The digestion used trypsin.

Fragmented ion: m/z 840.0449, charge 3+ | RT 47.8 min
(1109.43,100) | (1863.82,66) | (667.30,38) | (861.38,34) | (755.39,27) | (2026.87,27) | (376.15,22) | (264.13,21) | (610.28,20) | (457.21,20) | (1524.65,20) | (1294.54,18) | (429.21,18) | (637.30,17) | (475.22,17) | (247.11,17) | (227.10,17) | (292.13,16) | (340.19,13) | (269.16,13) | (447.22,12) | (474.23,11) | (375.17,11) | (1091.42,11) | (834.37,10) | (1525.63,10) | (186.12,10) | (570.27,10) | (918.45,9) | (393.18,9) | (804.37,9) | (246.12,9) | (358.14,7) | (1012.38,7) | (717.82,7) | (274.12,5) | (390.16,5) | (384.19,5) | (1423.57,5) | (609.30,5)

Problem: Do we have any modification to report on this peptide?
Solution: Yes, the peptide has trioxidation on C14.

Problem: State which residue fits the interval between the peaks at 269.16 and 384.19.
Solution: The observed gap, 115.03, agrees with the residue mass of aspartate (D), 115.03.

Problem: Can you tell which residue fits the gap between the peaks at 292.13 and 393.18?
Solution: The gap amounts to 101.05; the matching residue is threonine (T) at residue mass 101.05.

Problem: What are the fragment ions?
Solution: 186.12 int(GK), 227.10 int(PE), 264.13 a2, 269.16 y2, 274.12 b2-H2O, 292.13 b2, 340.19 int(PEI), 375.17 b3-H2O, 376.15 b3-NH3, 384.19 y3, 390.16 int(YPE), 393.18 b3, 474.23 b4-H2O, 475.22 b4-NH3, 570.27 int(PEITE), 610.28 y5, 637.30 b5-H2O, 667.30 y6, 804.37 y7, 834.37 prec-NH3(3+), 861.38 y8, 1012.38 y9, 1091.42 y10-H2O, 1109.43 y10, 1294.54 y12, 1524.65 y14, 1863.82 y17, 2026.87 y18

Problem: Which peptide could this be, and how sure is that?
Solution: QYTVYPEITEGKPC(+47.98)GHGPEDHI
Certainty: 90%

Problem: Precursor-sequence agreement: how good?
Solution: The m/z should be 840.0445 in theory, so the error is +0.4 ppm.

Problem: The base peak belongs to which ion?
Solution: The m/z 1109.43 peak is y10, meaning the last 10 residues (PCGHGPEDHI), charge 1+.